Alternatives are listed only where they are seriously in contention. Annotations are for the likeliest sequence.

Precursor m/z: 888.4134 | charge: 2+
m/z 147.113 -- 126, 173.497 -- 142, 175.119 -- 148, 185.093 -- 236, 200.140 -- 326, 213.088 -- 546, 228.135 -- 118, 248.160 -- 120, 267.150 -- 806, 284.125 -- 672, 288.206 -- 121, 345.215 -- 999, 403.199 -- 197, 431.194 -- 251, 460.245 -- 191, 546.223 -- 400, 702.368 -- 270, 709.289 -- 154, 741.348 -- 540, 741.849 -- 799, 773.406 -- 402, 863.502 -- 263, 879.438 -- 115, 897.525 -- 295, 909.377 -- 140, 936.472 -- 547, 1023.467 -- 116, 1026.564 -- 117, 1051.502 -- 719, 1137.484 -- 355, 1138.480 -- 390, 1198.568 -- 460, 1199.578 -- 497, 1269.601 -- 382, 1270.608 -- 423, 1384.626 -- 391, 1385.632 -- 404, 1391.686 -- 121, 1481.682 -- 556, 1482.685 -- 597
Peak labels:
| m/z | ion |
|---|---|
| 147.113 | y1+ |
| 248.160 | y2+ |
| 345.215 | y3+ |
| 460.245 | y4+ |
| 702.368 | y6+ |
| 773.406 | y7+ |
| 936.472 | y8+ |
| 1051.502 | y9+ |
| 1198.568 | y10+ |
| 1269.601 | y11+ |
| 1384.626 | y12+ |
| 1481.682 | y13+ |
| 741.348 | y13++ |
| 267.150 | a2+ |
| 185.093 | int PD-CO |
| 213.088 | int PD |
| 284.125 | int PDA |
| 431.194 | int FPDA |
| 546.223 | int PDAFD |
| 709.289 | int PDAFDY |
| 741.849 | y13++ isotope |
| 1199.578 | y10+ isotope |
| 1270.608 | y11+ isotope |
| 1385.632 | y12+ isotope |
| 1482.685 | y13+ isotope |
Best candidate: FFPDAFDYAELDPTK
Confidence: 99%
Not ruled out: none found
Mods: none
Explained intensity: 79%
Bonds covered: 12 of 14
Residues whose order the peaks leave open: E10-L11

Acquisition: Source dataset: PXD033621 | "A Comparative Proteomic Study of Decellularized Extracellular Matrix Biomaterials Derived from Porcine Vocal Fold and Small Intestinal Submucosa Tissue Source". Species: Sus scrofa. Sample conditions: material: vocal fold; treatment: decellularized. Proteolysis: trypsin. MS used: Orbitrap Fusion.